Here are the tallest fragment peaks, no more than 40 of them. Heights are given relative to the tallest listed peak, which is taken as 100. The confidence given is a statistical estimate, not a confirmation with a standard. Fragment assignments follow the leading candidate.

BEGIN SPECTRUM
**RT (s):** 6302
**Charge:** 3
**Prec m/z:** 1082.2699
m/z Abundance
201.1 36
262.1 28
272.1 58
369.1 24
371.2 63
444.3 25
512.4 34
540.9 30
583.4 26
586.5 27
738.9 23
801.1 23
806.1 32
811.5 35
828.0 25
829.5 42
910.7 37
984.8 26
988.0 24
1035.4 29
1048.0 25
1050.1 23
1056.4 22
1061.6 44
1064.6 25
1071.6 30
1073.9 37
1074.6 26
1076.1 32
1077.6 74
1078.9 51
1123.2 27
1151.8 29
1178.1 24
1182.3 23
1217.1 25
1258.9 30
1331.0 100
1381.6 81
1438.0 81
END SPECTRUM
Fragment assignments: 1331.0 = y26(2+) | 1381.6 = y27(2+) | 1438.0 = y28(2+) | 371.2 = b4 | 272.1 = b3 | 910.7 = y8 | 1073.9 = y20(2+) | 201.1 = b2 | 811.5 = y7 | 512.4 = y4 | 1258.9 = y24(2+) | 540.9 = y10(2+) | 1071.6 = a12 | 1151.8 = y11 | 262.1 = y2 | 1123.2 = y21(2+) | 583.4 = y5 | 1048.0 = b21(2+) | 1064.6 = y20-H2O(2+)
Peptide call: SLAVLTGSAEAVRPIASLDELAGLVDLAHLSR
P(correct): 0.90
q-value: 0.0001 | Protein: Glutamate--tRNA ligase 2 (gltX2, A9W982)

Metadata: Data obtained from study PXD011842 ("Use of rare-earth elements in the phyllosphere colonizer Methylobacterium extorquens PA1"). Sample: Methylorubrum extorquens PA1. The sample: strain: PA1; material: bacterial cells. enzyme=trypsin. The instrument was Orbitrap Fusion, and the fragmentation method was HCD. Fragment masses are of low resolution, good to about 0.5 m/z.